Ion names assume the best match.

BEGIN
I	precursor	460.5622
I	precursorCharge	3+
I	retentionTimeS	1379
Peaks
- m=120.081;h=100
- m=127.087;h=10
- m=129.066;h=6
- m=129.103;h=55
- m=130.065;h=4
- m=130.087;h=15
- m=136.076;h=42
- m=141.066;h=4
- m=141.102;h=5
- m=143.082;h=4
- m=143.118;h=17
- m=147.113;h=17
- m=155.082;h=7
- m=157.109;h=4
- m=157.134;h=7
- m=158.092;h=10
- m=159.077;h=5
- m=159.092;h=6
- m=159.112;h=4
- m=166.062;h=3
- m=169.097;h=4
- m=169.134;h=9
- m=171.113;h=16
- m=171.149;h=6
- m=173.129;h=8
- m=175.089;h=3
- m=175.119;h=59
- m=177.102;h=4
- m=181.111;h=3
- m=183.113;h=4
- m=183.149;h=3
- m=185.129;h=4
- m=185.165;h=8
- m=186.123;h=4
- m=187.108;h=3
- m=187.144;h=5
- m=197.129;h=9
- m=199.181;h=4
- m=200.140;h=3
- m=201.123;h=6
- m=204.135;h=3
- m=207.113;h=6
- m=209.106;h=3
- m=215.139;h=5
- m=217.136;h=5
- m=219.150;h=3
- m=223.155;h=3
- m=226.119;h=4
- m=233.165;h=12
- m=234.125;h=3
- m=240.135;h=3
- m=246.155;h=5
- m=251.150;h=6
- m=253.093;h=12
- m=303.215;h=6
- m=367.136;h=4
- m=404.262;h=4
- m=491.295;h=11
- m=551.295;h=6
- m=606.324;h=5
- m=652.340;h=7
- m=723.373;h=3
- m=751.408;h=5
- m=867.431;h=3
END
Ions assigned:
ion	m/z
Imm-F	120.081
y1	175.119
a2	233.165
y4	491.295
y1-NH3	158.092
y2	303.215
y4 2+	246.155
y5	606.324
y3	404.262
internal HDGG	367.136
y1-H2O	157.109
y8	867.431
Interpretation: FLHDGGFDSTKR - confident
Molecular formula: C61H90N18O19; Calculated mass: 1378.6630 Da; Error: +1.3 ppm; Matched intensity: 36%; Bond coverage: 6 of 11; Neutral mass: 1378.665 Da

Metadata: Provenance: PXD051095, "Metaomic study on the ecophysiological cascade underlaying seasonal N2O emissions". The sample: organism: wastewater treatment plant microbial community; extract: total protein, tryptic peptides. The peptides result from digestion with trypsin. Recorded with HCD fragmentation (instrument: Q Exactive Plus).